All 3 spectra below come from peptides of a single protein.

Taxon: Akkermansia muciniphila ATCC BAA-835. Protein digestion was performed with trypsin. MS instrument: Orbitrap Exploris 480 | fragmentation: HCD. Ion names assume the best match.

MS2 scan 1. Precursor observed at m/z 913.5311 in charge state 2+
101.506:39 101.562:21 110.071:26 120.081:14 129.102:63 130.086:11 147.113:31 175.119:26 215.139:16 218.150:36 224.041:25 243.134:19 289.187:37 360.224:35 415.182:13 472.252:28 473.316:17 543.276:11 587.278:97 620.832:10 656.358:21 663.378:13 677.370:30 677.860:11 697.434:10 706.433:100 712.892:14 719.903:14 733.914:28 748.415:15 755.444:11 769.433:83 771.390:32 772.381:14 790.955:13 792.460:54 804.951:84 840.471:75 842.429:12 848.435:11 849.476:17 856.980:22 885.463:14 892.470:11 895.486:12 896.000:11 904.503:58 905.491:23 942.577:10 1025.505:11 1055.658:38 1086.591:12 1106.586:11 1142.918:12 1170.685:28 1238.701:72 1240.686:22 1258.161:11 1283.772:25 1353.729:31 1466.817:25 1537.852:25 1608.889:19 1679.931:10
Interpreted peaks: 147.11 = y1; 218.15 = y2; 289.19 = y3; 360.22 = y4; 942.58 = y9; 1055.66 = y10; 1170.69 = y11; 1283.77 = y12; 706.43 = y13++; 792.46 = y15++; 856.98 = y16++; 243.13 = b2; 415.18 = b4; 543.28 = b5; 656.36 = b6; 771.39 = b7; 620.83 = b11++; 1353.73 = b12; 677.37 = b12++; 1466.82 = b13; 733.91 = b13++; 1537.85 = b14; 769.43 = b14++; 1608.89 = b15; 804.95 = b15++; 1679.93 = b16; 840.47 = b16++; 129.10 = y1-H2O; 130.09 = y1-NH3; 755.44 = y14-NH3++; 215.14 = a2
Peptide call: IEGDKLDLAREILAAAK
Chance of being right: 90%

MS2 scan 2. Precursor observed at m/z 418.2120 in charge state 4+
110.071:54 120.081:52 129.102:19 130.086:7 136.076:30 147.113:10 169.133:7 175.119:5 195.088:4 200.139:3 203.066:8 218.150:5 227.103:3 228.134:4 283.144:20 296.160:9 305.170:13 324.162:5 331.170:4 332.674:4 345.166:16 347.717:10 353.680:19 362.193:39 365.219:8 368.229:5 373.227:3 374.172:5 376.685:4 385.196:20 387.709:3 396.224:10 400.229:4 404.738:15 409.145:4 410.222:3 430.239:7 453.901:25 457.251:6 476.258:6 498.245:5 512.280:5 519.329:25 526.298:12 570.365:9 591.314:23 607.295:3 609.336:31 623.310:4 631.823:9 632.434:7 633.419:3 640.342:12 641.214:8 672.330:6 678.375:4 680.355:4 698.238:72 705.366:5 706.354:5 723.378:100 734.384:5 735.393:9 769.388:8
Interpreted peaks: 147.11 = y1; 218.15 = y2; 365.22 = y3; 591.31 = y5; 296.16 = y5++; 353.68 = y6++; 631.82 = y11++; 680.36 = y12++; 453.90 = y12+++; 129.10 = y1-H2O; 130.09 = y1-NH3; 200.14 = y2-H2O; 345.17 = y6-NH3++; 623.31 = y11-NH3++; 283.14 = a2; 374.17 = internal PEF; 120.08 = F immonium; 136.08 = Y immonium
Peptide call: FYPGEKKNDPEFAK
Chance of being right: 99%

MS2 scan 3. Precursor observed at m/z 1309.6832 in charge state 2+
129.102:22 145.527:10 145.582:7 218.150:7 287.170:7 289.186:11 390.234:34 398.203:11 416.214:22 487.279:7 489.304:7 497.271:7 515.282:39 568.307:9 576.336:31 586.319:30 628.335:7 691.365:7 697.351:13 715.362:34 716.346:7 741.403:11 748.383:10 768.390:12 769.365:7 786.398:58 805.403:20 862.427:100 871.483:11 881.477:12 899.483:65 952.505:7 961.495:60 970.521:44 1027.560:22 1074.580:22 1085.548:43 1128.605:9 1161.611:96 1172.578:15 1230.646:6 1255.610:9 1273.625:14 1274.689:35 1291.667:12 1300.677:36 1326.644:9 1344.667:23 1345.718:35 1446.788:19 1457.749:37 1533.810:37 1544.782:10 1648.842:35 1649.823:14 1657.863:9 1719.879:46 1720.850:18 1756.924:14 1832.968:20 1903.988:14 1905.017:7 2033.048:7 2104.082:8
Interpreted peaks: 218.15 = y2; 289.19 = y3; 390.23 = y4; 489.30 = y5; 576.34 = y6; 691.37 = y7; 748.38 = y8; 805.40 = y9; 862.43 = y10; 961.50 = y11; 1074.58 = y12; 1161.61 = y13; 1274.69 = y14; 1446.79 = y16; 1533.81 = y17; 1648.84 = y18; 1719.88 = y19; 1832.97 = y20; 1903.99 = y21; 952.51 = y21++; 2033.05 = y22; 2104.08 = y23; 1230.65 = y26++; 287.17 = b3; 416.21 = b4; 515.28 = b5; 586.32 = b6; 715.36 = b7; 786.40 = b8; 899.48 = b9; 970.52 = b10; 1085.55 = b11; 1172.58 = b12; 1273.63 = b13; 1344.67 = b14; 1457.75 = b15; 1544.78 = b16; 1657.86 = b17; 1756.92 = b18; 129.10 = y1-H2O; 398.20 = b4-H2O; 497.27 = b5-H2O; 568.31 = b6-H2O; 697.35 = b7-H2O; 768.39 = b8-H2O; 769.37 = b8-NH3; 881.48 = b9-H2O; 1255.61 = b13-H2O; 1326.64 = b14-H2O; 871.48 = a9; 1300.68 = precursor-H2O++
Peptide call: GTKEVAEALADSTAISIVGGGDSVTAAK
Chance of being right: 99%

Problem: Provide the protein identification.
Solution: Phosphoglycerate kinase (pgk, B2UKW8).

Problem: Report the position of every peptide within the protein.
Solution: FYPGEKKNDPEFAK (119-132), IEGDKLDLAREILAAAK (239-255), GTKEVAEALADSTAISIVGGGDSVTAAK (335-362).

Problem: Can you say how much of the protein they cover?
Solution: 15% coverage, from 59 of 403 residues.